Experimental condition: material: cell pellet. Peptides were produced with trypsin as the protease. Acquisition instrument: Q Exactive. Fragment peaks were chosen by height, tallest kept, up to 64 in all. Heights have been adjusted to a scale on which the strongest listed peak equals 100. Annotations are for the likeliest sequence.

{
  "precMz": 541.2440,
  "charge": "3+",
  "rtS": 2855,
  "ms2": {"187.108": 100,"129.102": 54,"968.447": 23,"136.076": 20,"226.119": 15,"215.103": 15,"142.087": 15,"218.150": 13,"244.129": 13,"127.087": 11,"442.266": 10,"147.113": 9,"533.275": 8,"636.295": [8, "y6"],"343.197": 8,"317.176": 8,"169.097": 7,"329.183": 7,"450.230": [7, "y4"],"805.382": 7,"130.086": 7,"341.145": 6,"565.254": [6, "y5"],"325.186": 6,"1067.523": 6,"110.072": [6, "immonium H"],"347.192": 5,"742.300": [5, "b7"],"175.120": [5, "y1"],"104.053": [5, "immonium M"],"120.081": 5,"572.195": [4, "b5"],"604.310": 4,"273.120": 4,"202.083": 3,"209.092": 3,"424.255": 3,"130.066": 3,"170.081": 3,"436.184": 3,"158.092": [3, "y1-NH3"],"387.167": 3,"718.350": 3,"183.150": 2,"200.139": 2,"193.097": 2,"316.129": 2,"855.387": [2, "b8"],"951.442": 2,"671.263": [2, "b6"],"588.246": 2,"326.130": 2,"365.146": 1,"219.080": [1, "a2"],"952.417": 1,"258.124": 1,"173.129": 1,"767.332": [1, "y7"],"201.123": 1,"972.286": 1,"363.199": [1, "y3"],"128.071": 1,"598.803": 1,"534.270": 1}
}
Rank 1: DMGMHVAIMADSTSR (90%)
Modified residues: none
Mass error: +2.7 ppm
Bonds covered: 9 of 14
Observed mass: 1620.710 Da
Probable co-eluting peptide: DVVDKVYSNAWEAK (3+), giving y1 147.11, b2 215.10, y2 218.15, y3 347.19, y4 533.28, y5 604.31, y6 718.35, y7 805.38, y8 968.45